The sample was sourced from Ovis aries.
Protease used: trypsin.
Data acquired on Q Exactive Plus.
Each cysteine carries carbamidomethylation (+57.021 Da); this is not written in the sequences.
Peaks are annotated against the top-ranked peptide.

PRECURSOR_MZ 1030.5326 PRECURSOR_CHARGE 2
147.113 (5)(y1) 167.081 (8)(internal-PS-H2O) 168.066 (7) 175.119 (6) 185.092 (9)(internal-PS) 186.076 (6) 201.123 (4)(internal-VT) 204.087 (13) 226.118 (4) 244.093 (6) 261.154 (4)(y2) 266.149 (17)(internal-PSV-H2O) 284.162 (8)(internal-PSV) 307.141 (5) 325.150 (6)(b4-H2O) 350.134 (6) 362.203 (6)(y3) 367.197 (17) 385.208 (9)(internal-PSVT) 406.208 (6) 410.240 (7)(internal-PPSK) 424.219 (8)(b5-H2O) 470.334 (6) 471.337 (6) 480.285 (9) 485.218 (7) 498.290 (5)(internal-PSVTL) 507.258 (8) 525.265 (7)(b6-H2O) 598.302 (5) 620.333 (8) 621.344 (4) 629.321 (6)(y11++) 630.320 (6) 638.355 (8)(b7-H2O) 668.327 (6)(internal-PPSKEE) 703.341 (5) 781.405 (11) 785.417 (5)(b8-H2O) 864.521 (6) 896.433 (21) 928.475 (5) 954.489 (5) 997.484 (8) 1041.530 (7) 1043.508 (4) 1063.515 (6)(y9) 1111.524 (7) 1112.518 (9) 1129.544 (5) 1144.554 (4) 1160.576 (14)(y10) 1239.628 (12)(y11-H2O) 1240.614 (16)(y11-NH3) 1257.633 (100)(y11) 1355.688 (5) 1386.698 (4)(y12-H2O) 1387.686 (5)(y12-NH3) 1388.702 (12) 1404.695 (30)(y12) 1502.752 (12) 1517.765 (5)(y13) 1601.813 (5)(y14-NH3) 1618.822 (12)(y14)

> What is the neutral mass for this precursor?
Neutral mass: 2059.051 Da; formula: (m/z − 1.00728) × 2.

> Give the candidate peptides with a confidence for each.
SAPSVTLFPPSKEELDTNK - 0.99